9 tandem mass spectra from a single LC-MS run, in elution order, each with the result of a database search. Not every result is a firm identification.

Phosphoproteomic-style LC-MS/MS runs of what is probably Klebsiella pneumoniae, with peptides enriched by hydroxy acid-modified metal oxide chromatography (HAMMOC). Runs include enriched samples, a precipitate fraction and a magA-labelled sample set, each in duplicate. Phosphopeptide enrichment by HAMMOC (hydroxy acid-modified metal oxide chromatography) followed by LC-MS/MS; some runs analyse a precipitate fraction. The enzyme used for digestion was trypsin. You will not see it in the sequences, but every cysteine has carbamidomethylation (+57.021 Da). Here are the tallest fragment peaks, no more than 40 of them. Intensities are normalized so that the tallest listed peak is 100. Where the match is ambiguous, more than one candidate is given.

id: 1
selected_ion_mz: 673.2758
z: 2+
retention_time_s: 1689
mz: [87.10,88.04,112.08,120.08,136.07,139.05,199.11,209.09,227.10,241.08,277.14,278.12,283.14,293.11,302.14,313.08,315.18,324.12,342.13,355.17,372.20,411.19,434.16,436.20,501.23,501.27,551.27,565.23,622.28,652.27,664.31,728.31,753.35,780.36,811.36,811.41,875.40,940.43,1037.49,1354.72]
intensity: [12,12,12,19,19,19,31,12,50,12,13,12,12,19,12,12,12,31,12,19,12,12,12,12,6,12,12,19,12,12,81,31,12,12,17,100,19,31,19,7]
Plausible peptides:
  EDPEFYENM[Oxidation]R - very strong
Precursor error: +5.8 ppm
Neutral mass: 1344.537 Da
Order not shown by the fragments: E1-P3, N8-R10
Peak annotations: imm(D) (88.04), b3-H2O (324.12), b3 (342.13), y3-CH4SO (372.20), y3 (436.20), y4 (565.23), y5-CH4SO (664.31), y5 (728.31), y6 (875.40), y8-CH4SO (1037.49)

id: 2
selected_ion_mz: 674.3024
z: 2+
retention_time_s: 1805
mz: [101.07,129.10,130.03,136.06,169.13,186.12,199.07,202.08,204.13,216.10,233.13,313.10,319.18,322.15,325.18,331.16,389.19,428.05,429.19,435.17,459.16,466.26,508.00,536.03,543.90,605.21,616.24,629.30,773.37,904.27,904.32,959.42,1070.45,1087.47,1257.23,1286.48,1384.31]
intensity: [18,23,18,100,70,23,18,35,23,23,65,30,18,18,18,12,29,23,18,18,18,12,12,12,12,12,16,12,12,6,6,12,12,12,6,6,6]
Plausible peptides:
  M[Oxidation]LQSNEYFDGK - strong
Precursor error: +6.7 ppm
Neutral mass: 1346.590 Da
Order not shown by the fragments: M1-L2, S4-E6, Y7-K11
Peak annotations: y1-H2O (129.10), y2-H2O (186.12), a2 (233.13), b3 (389.19), y5 (629.30), y8 (959.42), y9-NH3 (1070.45), y9 (1087.47)

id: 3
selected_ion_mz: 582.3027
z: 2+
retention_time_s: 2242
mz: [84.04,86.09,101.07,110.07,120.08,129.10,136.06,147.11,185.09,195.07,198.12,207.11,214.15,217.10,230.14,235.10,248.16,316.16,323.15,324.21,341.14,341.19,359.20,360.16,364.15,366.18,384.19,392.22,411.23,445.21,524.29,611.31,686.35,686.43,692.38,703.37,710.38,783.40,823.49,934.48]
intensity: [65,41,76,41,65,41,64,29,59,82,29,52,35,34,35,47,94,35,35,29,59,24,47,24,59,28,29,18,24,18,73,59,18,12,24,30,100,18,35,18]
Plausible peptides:
  DPQIVSFETK - very strong
Precursor error: +3.3 ppm
Neutral mass: 1162.591 Da
Order not shown by the fragments: D1-Q3, F7-E8
Peak annotations: imm(L/I) (86.09), imm(F) (120.08), y1 (147.11), a2 (185.09), b2-H2O (195.07), internal-SF-CO (207.11), internal-SF-H2O (217.10), y2-H2O (230.14), internal-SF (235.10), y2 (248.16), b3-H2O (323.15), b3 (341.14), y3-H2O (359.20), internal-SFE (364.15), y4 (524.29), y5 (611.31), y6-H2O (692.38), y6 (710.38), y7 (823.49), y8-NH3 (934.48)

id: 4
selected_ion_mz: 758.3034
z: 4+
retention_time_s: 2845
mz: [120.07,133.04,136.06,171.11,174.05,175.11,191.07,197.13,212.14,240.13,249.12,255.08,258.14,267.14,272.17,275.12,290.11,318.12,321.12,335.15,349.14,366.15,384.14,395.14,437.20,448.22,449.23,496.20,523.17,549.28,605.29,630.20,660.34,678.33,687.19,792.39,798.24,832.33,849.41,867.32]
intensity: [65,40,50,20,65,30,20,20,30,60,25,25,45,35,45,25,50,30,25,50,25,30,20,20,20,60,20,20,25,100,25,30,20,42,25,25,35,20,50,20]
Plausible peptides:
  M[Oxidation]VAWFYEGCGHCEYCNTGNETLCR - strong
Precursor error: +6.1 ppm
Neutral mass: 3029.184 Da
Order not shown by the fragments: M1-T17, C23-R24
Peak annotations: y2-NH3 (318.12), y2 (335.15), y3 (448.22), y4 (549.28), y5-H2O (660.34), y5 (678.33), y6 (792.39), y7-NH3 (832.33), y7 (849.41)

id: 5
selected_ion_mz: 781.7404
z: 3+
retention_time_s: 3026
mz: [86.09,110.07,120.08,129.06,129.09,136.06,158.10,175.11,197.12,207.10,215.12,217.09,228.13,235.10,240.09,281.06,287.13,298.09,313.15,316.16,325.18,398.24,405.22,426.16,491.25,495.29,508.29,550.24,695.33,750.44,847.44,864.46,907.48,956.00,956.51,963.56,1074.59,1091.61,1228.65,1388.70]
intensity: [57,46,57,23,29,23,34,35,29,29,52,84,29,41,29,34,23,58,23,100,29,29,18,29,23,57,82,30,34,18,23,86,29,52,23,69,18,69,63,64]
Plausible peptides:
  FSVVPPGTGICHQVNLEYLGR - very strong
Precursor error: +6.5 ppm
Neutral mass: 2342.199 Da
Order not shown by the fragments: F1-S2, P6-I10, L16-E17, Y18-G20
Peak annotations: imm(H) (110.07), a1 (120.08), y1-NH3 (158.10), y1 (175.11), a2 (207.10), y2-NH3 (215.12), b2-H2O (217.09), internal-QV (228.13), b2 (235.10), internal-PGTG (313.15), b3-H2O (316.16), internal-CHQ (426.16), y4-NH3 (491.25), y4 (508.29), y6 (750.44), y7-NH3 (847.44), y7 (864.46), y16(2+) (907.48), y17(2+) (956.00), y17(2+) isotope (956.51), y8 (963.56), y9-NH3 (1074.59), y9 (1091.61), y10 (1228.65), y11 (1388.70)

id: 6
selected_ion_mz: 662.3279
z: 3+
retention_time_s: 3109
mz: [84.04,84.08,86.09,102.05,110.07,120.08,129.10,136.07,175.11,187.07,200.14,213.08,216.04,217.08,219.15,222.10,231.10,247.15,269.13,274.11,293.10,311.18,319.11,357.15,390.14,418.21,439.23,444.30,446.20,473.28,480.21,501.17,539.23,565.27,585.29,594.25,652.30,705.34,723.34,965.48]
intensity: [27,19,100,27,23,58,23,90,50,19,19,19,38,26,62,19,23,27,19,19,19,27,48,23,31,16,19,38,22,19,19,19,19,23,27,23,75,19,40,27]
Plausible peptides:
  FVNLTTDGATELASFNER - strong
Precursor error: +4.1 ppm
Neutral mass: 1983.962 Da
Order not shown by the fragments: F1-V2, N3-T10, E11-L12, N16-E17
Peak annotations: imm(L/I) (86.09), a1 (120.08), y1 (175.11), a2 (219.15), b2 (247.15), internal-TDG (274.11), y3 (418.21), y4 (565.27), y5 (652.30), y6-H2O (705.34), y6 (723.34), y8 (965.48)

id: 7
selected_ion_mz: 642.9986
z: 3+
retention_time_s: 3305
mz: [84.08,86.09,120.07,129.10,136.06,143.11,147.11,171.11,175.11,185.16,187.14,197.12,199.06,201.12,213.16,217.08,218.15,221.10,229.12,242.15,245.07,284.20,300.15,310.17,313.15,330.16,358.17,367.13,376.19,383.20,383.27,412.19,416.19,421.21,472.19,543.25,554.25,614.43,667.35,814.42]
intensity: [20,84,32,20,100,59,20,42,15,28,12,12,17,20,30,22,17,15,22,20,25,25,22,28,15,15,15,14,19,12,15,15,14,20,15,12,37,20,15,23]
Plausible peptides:
  GLAVESEGATVVFLDEYK - strong
Precursor error: +6.1 ppm
Neutral mass: 1925.974 Da
Order not shown by the fragments: G1-L2, V4-A9, T10-F13, D15-E16, Y17-K18
Peak annotations: imm(K-NH3) (84.08), imm(L/I) (86.09), y1-H2O (129.10), a2 (143.11), b2 (171.11), b3 (242.15), internal-LAV (284.20), internal-AVE (300.15), y2 (310.17), internal-FLD (376.19), y3-H2O (421.21), y4 (554.25), y5 (667.35), b9 (814.42)

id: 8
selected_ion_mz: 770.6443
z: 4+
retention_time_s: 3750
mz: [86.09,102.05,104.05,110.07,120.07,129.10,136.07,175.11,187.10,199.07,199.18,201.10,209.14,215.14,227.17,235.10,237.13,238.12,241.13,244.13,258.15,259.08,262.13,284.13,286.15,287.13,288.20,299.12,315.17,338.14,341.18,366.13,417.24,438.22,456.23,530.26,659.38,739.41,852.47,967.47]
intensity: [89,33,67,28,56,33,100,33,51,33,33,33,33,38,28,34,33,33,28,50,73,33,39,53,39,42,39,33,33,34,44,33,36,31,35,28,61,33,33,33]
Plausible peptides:
  WVSLPGEGGHVDFAPNSEEEGIILEELR - weak
Neutral mass: 3078.548 Da
Peak annotations: y1 (175.11), a2 (258.15), b2 (286.15), y2 (288.20), y3 (417.24), y5 (659.38)

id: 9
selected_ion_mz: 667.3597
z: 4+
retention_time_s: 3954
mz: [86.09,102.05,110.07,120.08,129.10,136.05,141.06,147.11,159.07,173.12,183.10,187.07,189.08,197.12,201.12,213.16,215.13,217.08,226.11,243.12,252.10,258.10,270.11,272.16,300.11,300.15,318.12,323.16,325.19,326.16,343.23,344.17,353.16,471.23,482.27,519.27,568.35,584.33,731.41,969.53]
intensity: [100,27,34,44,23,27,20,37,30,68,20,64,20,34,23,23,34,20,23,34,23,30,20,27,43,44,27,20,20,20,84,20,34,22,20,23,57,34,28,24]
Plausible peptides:
  GELVTVSETLEQILANHTYPQPVK - strong
Precursor error: +5.0 ppm
Neutral mass: 2665.410 Da
Order not shown by the fragments: G1-E2, V4-T9, L10-N16, H17-T18, P20-Q21, P22-V23
Peak annotations: y1 (147.11), a2 (159.07), b2 (187.07), a3 (272.16), b3 (300.15), internal-QPV (325.19), y3 (343.23), b5-H2O (482.27), y5 (568.35), y15(3+) (584.33), y6 (731.41), y8 (969.53)